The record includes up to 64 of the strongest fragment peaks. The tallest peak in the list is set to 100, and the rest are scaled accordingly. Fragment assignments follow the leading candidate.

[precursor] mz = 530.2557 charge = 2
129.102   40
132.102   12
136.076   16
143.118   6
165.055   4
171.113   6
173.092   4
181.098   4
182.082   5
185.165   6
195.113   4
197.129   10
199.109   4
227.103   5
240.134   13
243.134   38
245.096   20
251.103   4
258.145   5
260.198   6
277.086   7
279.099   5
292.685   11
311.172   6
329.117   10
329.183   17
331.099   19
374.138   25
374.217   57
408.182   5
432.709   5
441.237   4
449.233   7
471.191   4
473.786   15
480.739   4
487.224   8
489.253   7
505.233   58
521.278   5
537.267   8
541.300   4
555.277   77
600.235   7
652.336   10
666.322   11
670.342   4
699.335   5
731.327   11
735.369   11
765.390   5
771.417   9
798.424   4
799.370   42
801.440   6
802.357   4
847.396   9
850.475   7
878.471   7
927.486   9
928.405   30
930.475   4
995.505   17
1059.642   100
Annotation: 132.102 [y1 +L] | 408.182 [y3 +M(+15.99)E] | 505.233 [y4 +P] | 731.327 [y6 +PE] | 802.357 [y7 +A] | 258.145 [b2 +KE] | 329.183 [b3 +A] | 555.277 [b5 +PE] | 652.336 [b6 +P] | 799.370 [b7 +M(+15.99)] | 928.405 [b8 +E] | 243.134 [y2-H2O] | 441.237 [y4-CH4SO] | 487.224 [y4-H2O] | 240.134 [b2-H2O] | 311.172 [b3-H2O] | 537.267 [b5-H2O] | 735.369 [b7-CH4SO] | 374.138 [internal-EPM(+15.99)] | 471.191 [internal-PEPM(+15.99)] | 600.235 [internal-PEPM(+15.99)E]
Candidates:
#1 KEAPEPM(+15.99)EL	99%
Modified residues: oxidation on M7 | Molecular formula: C45H74N10O17S | Mass error: +1.4 ppm | Share of listed intensity explained: 44% | Cleavages seen: 6 of 8 | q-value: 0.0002 | Protein: Signal transducer and activator of transcription 1-alpha/beta (STAT1, P42224) | Residues: 685-693 | Taxon: Homo sapiens | Observed mass: 1058.497 Da | Order taken from the database: K1-E2, P4-E5

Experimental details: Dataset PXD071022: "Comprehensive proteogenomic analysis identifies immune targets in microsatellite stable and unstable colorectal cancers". Organism(s): Homo sapiens. Conditions of this sample: material: primary tumor tissue (colon); clinical group: colorectal adenocarcinoma; extract: HLA class I peptides (W6/32 immunoprecipitation). Peptides analyzed as is, no protease digest. What were the spectra measured on? Orbitrap Ascend.